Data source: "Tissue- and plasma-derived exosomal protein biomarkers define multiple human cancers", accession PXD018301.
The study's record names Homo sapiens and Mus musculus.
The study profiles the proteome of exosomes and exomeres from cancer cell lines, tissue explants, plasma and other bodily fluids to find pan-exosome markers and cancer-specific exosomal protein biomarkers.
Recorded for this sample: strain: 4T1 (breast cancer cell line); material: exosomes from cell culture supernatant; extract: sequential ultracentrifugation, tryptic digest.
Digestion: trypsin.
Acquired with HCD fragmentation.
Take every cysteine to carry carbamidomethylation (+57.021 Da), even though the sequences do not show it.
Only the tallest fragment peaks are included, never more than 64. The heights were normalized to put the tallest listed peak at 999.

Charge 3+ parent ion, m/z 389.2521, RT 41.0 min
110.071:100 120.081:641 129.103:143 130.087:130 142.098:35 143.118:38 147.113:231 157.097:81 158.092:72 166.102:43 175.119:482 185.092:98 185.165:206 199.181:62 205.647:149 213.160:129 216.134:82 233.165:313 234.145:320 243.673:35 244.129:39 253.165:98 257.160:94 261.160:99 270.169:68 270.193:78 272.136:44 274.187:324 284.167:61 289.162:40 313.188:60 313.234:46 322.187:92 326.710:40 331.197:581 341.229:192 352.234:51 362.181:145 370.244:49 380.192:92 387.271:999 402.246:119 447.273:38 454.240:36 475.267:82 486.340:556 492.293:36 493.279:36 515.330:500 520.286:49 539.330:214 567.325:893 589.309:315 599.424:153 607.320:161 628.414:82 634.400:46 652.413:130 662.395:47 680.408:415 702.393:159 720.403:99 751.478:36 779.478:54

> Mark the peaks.
175.119: y1 +R; 274.187: y2 +V; 387.271: y3 +L; 486.340: y4 +V; 243.673: y4^2; 599.424: y5 +L; 270.193: b2 +LR; 341.229: b3 +A; 567.325: b5 +PE; 284.167: b5^2; 680.408: b6 +L; 779.478: b7 +V; 158.092: y1-NH3; 257.160: y2-NH3; 370.244: y3-NH3; 253.165: b2-NH3; 662.395: b6-H2O; 313.234: a3; 539.330: a5; 652.413: a6; 751.478: a7; 185.165: LV-CO internal; 213.160: LV internal; 454.240: RAPE internal

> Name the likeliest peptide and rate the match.
LRAPELVLVR - 99%